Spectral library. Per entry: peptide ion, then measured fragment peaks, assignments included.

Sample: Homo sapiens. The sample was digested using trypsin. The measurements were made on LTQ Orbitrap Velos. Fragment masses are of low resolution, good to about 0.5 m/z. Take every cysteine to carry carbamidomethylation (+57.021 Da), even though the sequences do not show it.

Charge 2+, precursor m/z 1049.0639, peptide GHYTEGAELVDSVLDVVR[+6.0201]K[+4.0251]
358.1 | 9 (b3)
379.2 | 9
511.4 | 29 (y4)
570.3 | 8 (y10(2+) or b5-H2O)
588.2 | 12 (b5)
626.4 | 13 (y5)
698.1 | 8 (b7-H2O)
716.3 | 17 (b7)
739.5 | 17 (y6)
793.5 | 15
838.6 | 8 (y7)
845.3 | 31 (b8)
846.3 | 13 (b8 M+1)
908.5 | 22 (y8-NH3)
924.6 | 12
925.6 | 100 (y8)
926.6 | 35 (y8 M+1)
952.1 | 64 (y17(2+))
958.4 | 34 (b9)
959.4 | 14 (b9 M+1)
974.2 | 36 (b18(2+))
983.2 | 34
1022.6 | 31
1023.5 | 15
1030.9 | 20
1031.7 | 76
1032.5 | 15
1039.7 | 11
1040.6 | 18 (y9)
1057.5 | 12 (b10)
1121.6 | 8 (y10-H2O)
1139.6 | 37 (y10)
1140.7 | 19 (y10 M+1)
1172.5 | 60 (b11)
1173.5 | 34 (b11 M+1)
1174.5 | 10
1252.7 | 35 (y11)
1253.7 | 20 (y11 M+1)
1340.6 | 10 (b13-H2O)
1358.6 | 11 (b13)
1359.6 | 8 (b13 M+1)
1377.7 | 10
1381.8 | 29 (y12)
1382.7 | 17 (y12 M+1)
1393.7 | 19
1394.7 | 19
1452.8 | 13 (y13)
1453.8 | 9 (y13 M+1)
1471.7 | 14 (b14)
1472.7 | 10 (b14 M+1)
1509.8 | 44 (y14)
1510.8 | 27 (y14 M+1)
1511.9 | 9
1586.7 | 26 (b15)
1587.7 | 20 (b15 M+1)
1638.9 | 12 (y15)
1639.8 | 9 (y15 M+1)
1685.7 | 9 (b16)
1739.9 | 25 (y16)
1740.9 | 18 (y16 M+1)
1784.8 | 9 (b17)
1785.8 | 9 (b17 M+1)
1903.1 | 9 (y17)
1904.0 | 8 (y17 M+1)
Confidence in the match: confident

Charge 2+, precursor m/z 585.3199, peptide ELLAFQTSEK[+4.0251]
199.2 | 13
215.2 | 9 (a2)
225.1 | 6 (b2-H2O)
227.2 | 18
235.2 | 4
243.1 | 12 (b2)
298.5 | 12
310.2 | 7
338.2 | 34 (b3-H2O)
339.2 | 7
340.3 | 7
356.2 | 9 (b3)
367.2 | 8 (y3)
409.2 | 40 (b4-H2O)
410.2 | 10 (b4-H2O M+1)
411.3 | 8
416.2 | 10
464.3 | 17 (y8(2+))
468.3 | 20 (y4)
470.7 | 38
471.4 | 27
473.8 | 52
494.4 | 24
550.6 | 33
551.7 | 41
556.3 | 38 (b5-H2O)
566.5 | 36
567.3 | 65
575.6 | 100
576.4 | 59 (precursor-H2O(2+))
596.3 | 65 (y5)
653.4 | 35
654.4 | 8
668.2 | 39
669.0 | 33
670.1 | 10
674.4 | 10
684.4 | 11 (b6-H2O)
717.7 | 26
728.4 | 12
740.4 | 15
741.4 | 23
742.4 | 22
743.4 | 82 (y6)
763.6 | 16
805.4 | 12
811.5 | 10
812.4 | 16
813.4 | 16
814.4 | 48 (y7)
829.3 | 26
844.4 | 8
855.4 | 7
880.4 | 7
925.5 | 8
926.4 | 12
927.5 | 23 (y8)
940.5 | 22
941.5 | 19
942.4 | 66
943.4 | 23
957.6 | 6
987.5 | 5
1039.5 | 5
Confidence in the match: confident

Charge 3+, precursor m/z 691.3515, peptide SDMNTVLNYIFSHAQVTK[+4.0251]
203.0 | 2
246.1 | 2
304.2 | 1
316.0 | 2
334.1 | 3 (b3)
335.1 | 1
347.3 | 2
351.2 | 1
385.1 | 1
386.1 | 1
430.1 | 3 (b4-H2O)
431.1 | 2
448.1 | 5 (b4)
449.1 | 2
460.3 | 2
461.3 | 5
514.1 | 3
517.4 | 3
531.2 | 7 (b5-H2O)
532.1 | 5
549.1 | 7 (b5)
550.2 | 5
617.7 | 33
618.4 | 46
623.7 | 44
624.4 | 25 (y16(3+))
656.4 | 36 (y11(2+))
673.1 | 32
674.1 | 40
679.3 | 100
680.1 | 40
682.0 | 21
712.1 | 23
713.0 | 91 (y12(2+))
761.2 | 13 (b7)
762.2 | 42 (b13(2+) or y13(2+))
763.0 | 37
803.7 | 7
812.1 | 18
813.1 | 64 (y14(2+))
813.9 | 14
860.7 | 26
861.6 | 38 (b15(2+))
868.6 | 13
869.7 | 55 (y15(2+))
870.5 | 46
921.5 | 7 (y8)
922.5 | 4 (y8 M+1)
925.7 | 9
926.7 | 32
927.5 | 15
934.3 | 8
935.2 | 54 (y16(2+))
936.0 | 47
985.0 | 2
992.6 | 2
993.6 | 2
998.7 | 2
1021.4 | 2
1034.5 | 1 (y9)
1038.4 | 1 (b9)
1152.3 | 1
1168.4 | 1
Confidence in the match: confident

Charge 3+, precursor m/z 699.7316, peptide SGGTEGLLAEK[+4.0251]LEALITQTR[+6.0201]
272.2 | 3
282.2 | 7 (y2)
298.2 | 2
385.2 | 3
392.2 | 5 (y3-H2O)
395.3 | 3
410.2 | 20 (y3)
411.2 | 3 (y3 M+1)
412.2 | 4
414.2 | 3 (b5-H2O)
446.2 | 4
472.2 | 4
493.3 | 7 (y4-H2O)
511.3 | 67 (y4)
512.3 | 9 (y4 M+1)
520.6 | 6
521.4 | 5
522.3 | 8
525.4 | 5
571.5 | 9
584.3 | 10 (b7-H2O)
585.4 | 6
624.4 | 59 (y5)
625.4 | 11 (y5 M+1)
636.4 | 14 (b13-H2O(2+))
645.5 | 24 (b13(2+))
671.6 | 18
681.1 | 65 (b14(2+))
682.2 | 42
688.2 | 33
690.6 | 31
728.2 | 19
737.4 | 100 (y6)
738.4 | 11 (y6 M+1)
748.2 | 13 (y13(2+))
784.7 | 11
794.0 | 69 (b16(2+))
808.4 | 23 (y7)
833.7 | 18 (y15(2+))
835.2 | 12
844.6 | 39 (b17(2+))
845.5 | 9
856.5 | 11
897.7 | 11
898.5 | 9
899.6 | 11 (b18-H2O(2+))
908.5 | 39 (b18(2+))
937.5 | 10 (y8)
952.1 | 11
953.1 | 5
958.8 | 7
959.4 | 6
1010.6 | 2
1028.4 | 3
1040.6 | 2
1047.5 | 3 (b11)
1050.6 | 2 (y9)
1125.6 | 3
1126.6 | 3
1157.5 | 2
1160.5 | 2 (b12)
1185.4 | 2
1289.6 | 3 (b13)
1360.5 | 2
Confidence in the match: confident

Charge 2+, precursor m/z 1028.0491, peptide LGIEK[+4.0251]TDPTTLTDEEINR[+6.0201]
408.2 | 2 (y3)
413.2 | 4 (b4)
537.2 | 3 (y4)
545.3 | 4 (b5)
584.3 | 2
610.3 | 4
628.3 | 2 (b6-H2O)
646.3 | 5 (b6)
647.4 | 2 (b6 M+1)
648.3 | 2 (y5-H2O)
666.3 | 15 (y5)
667.3 | 4 (y5 M+1)
743.3 | 6 (b7-H2O)
760.4 | 6
761.4 | 38 (b7)
762.4 | 10 (b7 M+1)
780.3 | 3
781.3 | 5 (y6)
783.4 | 3
812.6 | 2
821.9 | 15 (y14(2+))
829.2 | 2
877.5 | 5
881.4 | 3
882.3 | 11 (y7)
883.3 | 3 (y7 M+1)
886.4 | 9 (y15(2+))
899.3 | 2
928.3 | 3
942.7 | 3
963.4 | 8
964.4 | 6
983.4 | 5
995.4 | 10 (y8)
996.5 | 6 (y8 M+1)
1009.5 | 28
1010.4 | 29
1011.4 | 7
1018.1 | 4
1060.5 | 2 (b10)
1096.4 | 5 (y9)
1097.4 | 2 (y9 M+1)
1173.5 | 4 (b11)
1174.5 | 2 (b11 M+1)
1197.4 | 3 (y10)
1274.6 | 2 (b12)
1275.7 | 2 (b12 M+1)
1276.5 | 5 (y11-H2O)
1277.5 | 5
1293.5 | 5
1294.5 | 100 (y11)
1295.5 | 39 (y11 M+1)
1296.5 | 4
1377.6 | 2
1389.6 | 9 (b13)
1390.5 | 5 (b13 M+1)
1409.5 | 21 (y12)
1410.5 | 9 (y12 M+1)
1492.5 | 4
1493.5 | 2
1510.5 | 23 (y13)
1511.5 | 10 (y13 M+1)
1518.5 | 2
1642.6 | 2
Confidence in the match: confident